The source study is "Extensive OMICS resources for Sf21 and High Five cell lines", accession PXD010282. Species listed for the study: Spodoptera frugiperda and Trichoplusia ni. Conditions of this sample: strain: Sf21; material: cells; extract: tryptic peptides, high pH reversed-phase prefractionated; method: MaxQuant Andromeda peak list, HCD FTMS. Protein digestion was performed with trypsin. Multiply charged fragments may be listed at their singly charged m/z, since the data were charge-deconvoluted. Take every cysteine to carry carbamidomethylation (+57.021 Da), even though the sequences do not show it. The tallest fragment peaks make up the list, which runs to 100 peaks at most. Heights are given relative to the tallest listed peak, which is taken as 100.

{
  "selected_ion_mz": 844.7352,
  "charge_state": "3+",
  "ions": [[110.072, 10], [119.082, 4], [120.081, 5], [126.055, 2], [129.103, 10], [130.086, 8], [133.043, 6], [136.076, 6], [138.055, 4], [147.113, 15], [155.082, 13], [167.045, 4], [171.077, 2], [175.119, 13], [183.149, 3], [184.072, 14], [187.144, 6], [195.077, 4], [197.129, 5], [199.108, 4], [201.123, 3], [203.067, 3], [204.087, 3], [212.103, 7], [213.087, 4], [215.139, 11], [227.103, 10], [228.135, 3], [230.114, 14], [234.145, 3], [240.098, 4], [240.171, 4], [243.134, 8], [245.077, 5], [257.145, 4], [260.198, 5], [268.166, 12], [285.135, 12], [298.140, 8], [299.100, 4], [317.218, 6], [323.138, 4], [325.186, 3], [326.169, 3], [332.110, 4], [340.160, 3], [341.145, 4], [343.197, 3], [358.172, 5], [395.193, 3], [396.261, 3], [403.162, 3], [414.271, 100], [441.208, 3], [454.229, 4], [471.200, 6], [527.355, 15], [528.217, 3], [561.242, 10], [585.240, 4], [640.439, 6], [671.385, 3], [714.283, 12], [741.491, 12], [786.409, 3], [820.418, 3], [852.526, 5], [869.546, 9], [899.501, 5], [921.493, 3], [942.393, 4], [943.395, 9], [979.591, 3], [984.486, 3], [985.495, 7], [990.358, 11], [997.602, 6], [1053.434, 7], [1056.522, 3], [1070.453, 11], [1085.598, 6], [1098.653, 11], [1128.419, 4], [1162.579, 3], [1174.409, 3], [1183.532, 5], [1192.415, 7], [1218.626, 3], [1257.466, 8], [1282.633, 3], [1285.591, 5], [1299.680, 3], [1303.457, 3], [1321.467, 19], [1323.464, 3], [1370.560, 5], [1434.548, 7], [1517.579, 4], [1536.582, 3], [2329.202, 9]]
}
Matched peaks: {"imm. H": 110.07, "imm. F": 120.08, "y1-H2O": 129.10, "y1-NH3": 130.09, "y1": 147.11, "int PG": 155.08, "int IT-CO": 187.14, "int IT-H2O": 197.13, "int SD": 203.07, "int TQ-H2O": 212.10, "int IT": 215.14, "int TQ": 230.11, "int EI": 243.13, "int DE": 245.08, "y2": 260.20, "int LPG": 268.17, "b2": 285.14, "y3": 317.22, "int ITQ-H2O": 325.19, "int SDE": 332.11, "int TQQ-H2O": 340.16, "int ITQ": 343.20, "int TQQ": 358.17, "y4-H2O": 396.26, "y4": 414.27, "b4": 471.20, "y5": 527.36, "b5": 528.22, "b6": 585.24, "y6": 640.44, "b7": 714.28, "y7": 741.49, "y8-NH3": 852.53, "y8": 869.55, "y9-H2O": 979.59, "b9": 990.36, "y9": 997.60, "y10": 1098.65, "b11-CH4SO": 1128.42, "b11-H2O": 1174.41, "b11": 1192.42, "b12-CH4SO": 1257.47, "b12-H2O": 1303.46, "b12": 1321.47, "b13": 1434.55, "b14-H2O": 1517.58}
Proposed sequence: HFGEGGEEM[Oxidation]SDEITQQTLLPGIK
Confidence: 0.99
Other contenders: n/a
Calculated mass: 2531.1850 Da
Precursor mass error: -0.5 ppm
Intensity explained: 63%
Cleavages seen: 18 of 22
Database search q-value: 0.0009
Observed mass: 2531.184 Da
Order not fixed by the main ion series: H1-F2, G3-E4, E8-M9, S10-D11